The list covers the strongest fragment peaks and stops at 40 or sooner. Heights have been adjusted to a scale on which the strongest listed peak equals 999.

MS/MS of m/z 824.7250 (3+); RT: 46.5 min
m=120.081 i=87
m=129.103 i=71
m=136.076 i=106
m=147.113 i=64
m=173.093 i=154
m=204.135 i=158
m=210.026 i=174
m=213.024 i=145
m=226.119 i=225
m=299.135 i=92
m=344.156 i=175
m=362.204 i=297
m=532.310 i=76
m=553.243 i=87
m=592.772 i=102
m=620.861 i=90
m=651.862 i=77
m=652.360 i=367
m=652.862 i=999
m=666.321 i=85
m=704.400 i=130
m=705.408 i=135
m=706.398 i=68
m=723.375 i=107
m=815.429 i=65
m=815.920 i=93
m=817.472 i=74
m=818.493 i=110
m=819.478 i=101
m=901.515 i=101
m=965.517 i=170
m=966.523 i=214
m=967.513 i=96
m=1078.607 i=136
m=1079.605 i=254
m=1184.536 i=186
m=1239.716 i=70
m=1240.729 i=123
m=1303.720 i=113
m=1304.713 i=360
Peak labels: immonium F at 120.081; y1-H2O at 129.103; immonium Y at 136.076; y1 at 147.113; y10²⁺ at 592.772; b8 at 723.375; y10 at 1184.536
Plausible peptides:
1) SHIAVSGAPSAYFPQGEDC(+57.02)HITK: 60%
Neutral mass: 2471.153 Da
Further peaks fit a co-eluting peptide: ATGNPQLM(+15.99)LTAAVSAGK, charge 2, m/z 823.43; its peaks: b2 at 173.093; y2 at 204.135; b4 at 344.156; y4 at 362.204; y6 at 532.310; y9 at 817.472

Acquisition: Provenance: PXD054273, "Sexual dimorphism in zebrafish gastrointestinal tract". The specimen is from Danio rerio. The sample: material: gastrointestinal tract. Proteolysis was carried out with trypsin. Instrument = Q Exactive HF; fragmentation = HCD.